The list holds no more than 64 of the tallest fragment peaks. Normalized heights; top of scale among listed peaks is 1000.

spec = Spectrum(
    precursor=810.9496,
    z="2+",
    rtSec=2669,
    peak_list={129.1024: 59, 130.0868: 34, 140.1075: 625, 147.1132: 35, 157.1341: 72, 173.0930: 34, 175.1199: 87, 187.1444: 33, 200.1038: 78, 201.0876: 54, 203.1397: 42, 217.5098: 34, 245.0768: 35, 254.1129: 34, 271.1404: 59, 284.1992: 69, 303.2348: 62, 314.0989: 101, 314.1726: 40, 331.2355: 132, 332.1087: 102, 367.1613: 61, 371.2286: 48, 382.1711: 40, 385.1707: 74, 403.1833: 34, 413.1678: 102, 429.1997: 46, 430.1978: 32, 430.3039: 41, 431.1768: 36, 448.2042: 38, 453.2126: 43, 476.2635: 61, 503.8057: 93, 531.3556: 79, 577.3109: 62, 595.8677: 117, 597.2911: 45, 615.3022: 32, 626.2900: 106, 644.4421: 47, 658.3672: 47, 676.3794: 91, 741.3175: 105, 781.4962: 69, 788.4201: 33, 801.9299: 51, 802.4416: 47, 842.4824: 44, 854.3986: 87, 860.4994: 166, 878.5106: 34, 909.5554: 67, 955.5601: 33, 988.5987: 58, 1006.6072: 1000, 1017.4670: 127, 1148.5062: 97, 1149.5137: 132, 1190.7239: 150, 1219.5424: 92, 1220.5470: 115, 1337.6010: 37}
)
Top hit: EDSVK[+56.0262]PGAHLTVK[+56.0262]K
Posterior probability: 90%
Other possibilities: -
Modified residues: propionylation on K5 and propionylation on K13 | Chemical formula: C72H121N19O23 | Theoretical neutral mass: 1619.8883 Da | Matched intensity: 48% | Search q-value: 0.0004 | Protein match: Heterogeneous nuclear ribonucleoprotein A3 (HNRNPA3, P51991) | Residues: 114-127
Assigned peaks:
y1	147.1132
y2	331.2355
y3	430.3039
y4	531.3556
y5	644.4421
y6	781.4962
y8	909.5554
y9	1006.6072
y9^2	503.8057
y10	1190.7239
y10^2	595.8677
b2	245.0768
b3	332.1087
b4	431.1768
b5	615.3022
y1-H2O	129.1024
y1-NH3	130.0868
y9-H2O	988.5987
b3-H2O	314.0989
b4-H2O	413.1678
b5-H2O	597.2911
a4	403.1833
parent-NH3^2	802.4416
int(VK[+56.0262])	284.1992
int(SVK[+56.0262])	371.2286
int(PGAHL)	476.2635
int(PGAHLT)	577.3109

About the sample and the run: Organism(s): Homo sapiens. Experimental condition: strain: U2OS; material: cells (histone gel bands from total extract). The peptides come from proteins digested with trypsin. The measurements used Q Exactive HF as the mass spectrometer and HCD for fragmentation.